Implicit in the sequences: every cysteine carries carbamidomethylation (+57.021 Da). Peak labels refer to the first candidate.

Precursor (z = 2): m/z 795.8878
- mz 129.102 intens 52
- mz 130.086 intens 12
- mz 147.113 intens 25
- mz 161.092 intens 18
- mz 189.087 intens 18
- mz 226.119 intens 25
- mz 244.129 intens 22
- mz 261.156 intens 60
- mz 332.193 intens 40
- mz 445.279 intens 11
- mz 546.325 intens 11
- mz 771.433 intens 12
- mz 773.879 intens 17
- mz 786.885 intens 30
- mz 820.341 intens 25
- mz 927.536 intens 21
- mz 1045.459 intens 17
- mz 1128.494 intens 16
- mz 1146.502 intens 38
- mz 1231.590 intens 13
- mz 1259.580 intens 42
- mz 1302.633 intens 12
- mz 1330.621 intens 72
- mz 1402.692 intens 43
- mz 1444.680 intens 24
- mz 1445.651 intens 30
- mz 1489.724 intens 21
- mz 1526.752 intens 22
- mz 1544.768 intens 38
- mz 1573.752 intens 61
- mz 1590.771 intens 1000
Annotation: 147.113: y1+ +K, 261.156: y2+ +N, 332.193: y3+ +A, 445.279: y4+ +L, 546.325: y5+ +T, 771.433: y7+ +PQ, 927.536: y8+ +R, 1402.692: y13+, 1489.724: y14+ +S, 189.087: b2+ +TS, 820.341: b8+, 1045.459: b10+ +PQ, 1146.502: b11+ +T, 1259.580: b12+ +L, 1330.621: b13+ +A, 1444.680: b14+ +N, 129.102: y1-H2O+, 130.086: y1-NH3+, 244.129: y2-NH3+, 1128.494: b11-H2O+, 161.092: a2+, 1231.590: a12+, 1302.633: a13+, 786.885: precursor-H2O++, 1590.771: precursor+
Top candidate: TSSSS[+27.9949]ADRPQTLANK 30%; alternatively TSS[+27.9949]SSADRPQTLANK 30%; alternatively TSSS[+27.9949]SADRPQTLANK 25%

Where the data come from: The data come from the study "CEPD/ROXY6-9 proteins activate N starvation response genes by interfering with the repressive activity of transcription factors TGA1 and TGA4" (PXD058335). The origin of the sample is Arabidopsis thaliana. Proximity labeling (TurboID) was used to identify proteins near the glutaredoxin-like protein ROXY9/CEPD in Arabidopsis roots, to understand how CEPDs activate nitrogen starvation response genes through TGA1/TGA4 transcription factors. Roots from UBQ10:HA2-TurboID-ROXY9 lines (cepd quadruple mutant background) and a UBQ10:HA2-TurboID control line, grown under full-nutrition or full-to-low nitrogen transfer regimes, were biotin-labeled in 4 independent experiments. Sample details: strain: Col-0; material: root; treatment: biotin 150 µM, 1 h; extract: streptavidin pull-down of biotinylated proteins. The proteins underwent trypsin digestion. Analysis was carried out on Q Exactive HF. The software merged each recognised isotope cluster into one peak at charge 1.